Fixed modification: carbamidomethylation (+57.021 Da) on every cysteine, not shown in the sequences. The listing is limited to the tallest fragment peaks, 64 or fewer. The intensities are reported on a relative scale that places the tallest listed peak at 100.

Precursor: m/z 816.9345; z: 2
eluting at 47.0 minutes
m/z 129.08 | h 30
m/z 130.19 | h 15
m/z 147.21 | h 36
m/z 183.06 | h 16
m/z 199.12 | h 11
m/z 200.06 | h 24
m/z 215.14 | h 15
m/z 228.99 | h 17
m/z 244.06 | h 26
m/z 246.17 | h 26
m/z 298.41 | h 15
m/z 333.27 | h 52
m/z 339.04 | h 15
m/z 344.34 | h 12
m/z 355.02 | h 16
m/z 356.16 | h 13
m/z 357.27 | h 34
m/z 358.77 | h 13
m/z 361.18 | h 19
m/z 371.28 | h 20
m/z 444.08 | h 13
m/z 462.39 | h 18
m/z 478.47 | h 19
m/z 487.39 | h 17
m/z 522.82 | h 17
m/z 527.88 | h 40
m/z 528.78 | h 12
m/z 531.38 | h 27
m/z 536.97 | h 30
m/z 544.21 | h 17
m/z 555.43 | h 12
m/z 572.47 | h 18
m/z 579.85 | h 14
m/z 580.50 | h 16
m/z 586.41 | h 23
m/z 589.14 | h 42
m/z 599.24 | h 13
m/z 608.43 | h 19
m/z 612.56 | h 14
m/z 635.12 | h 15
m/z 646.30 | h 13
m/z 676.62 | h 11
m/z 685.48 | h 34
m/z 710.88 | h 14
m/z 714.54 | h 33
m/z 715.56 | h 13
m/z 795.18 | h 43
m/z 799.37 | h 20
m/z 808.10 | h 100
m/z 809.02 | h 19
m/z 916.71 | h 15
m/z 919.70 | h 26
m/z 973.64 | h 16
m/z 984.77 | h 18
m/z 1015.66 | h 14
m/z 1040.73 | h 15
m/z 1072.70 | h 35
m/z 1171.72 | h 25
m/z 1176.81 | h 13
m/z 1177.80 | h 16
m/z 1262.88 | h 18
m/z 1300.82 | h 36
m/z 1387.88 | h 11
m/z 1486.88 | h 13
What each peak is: 147.21 (y1 +K), 246.17 (y2 +V), 333.27 (y3 +S), 462.39 (y4 +E), 919.70 (y9), 1262.88 (y12 +PMD), 215.14 (b2 +TI), 371.28 (b3 +R), 599.24 (b5 +PM), 714.54 (b6 +D), 973.64 (b9 +SAT), 487.39 (b9^2), 1072.70 (b10 +V), 536.97 (b10^2), 1171.72 (b11 +V), 586.41 (b11^2), 1300.82 (b12 +E), 1387.88 (b13 +S), 1486.88 (b14 +V), 129.08 (y1-H2O), 808.10 (precursor-H2O^2), 715.56 (b6 isotope)
Suggested sequence: TIRPMDSATVVESVK - 99%
Modifications: none
Elemental formula: C69H121N19O24S
Calculated monoisotopic mass: 1631.8553 Da
Precursor error: -0.5 ppm
Matched intensity: 44%
Backbone bonds with an ion: 10 of 14
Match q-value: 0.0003
Stretches of unproven order: T1-I2, P4-M5, S7-T9

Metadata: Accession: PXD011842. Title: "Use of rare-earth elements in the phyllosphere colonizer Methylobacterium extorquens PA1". The biological material was derived from Methylorubrum extorquens PA1. The sample: strain: PA1; material: bacterial cells. The digest was prepared with trypsin. Mass spectrometer: Orbitrap Fusion. Fragmentation method: HCD. Low-resolution MS/MS; allow 0.5 m/z on fragment masses.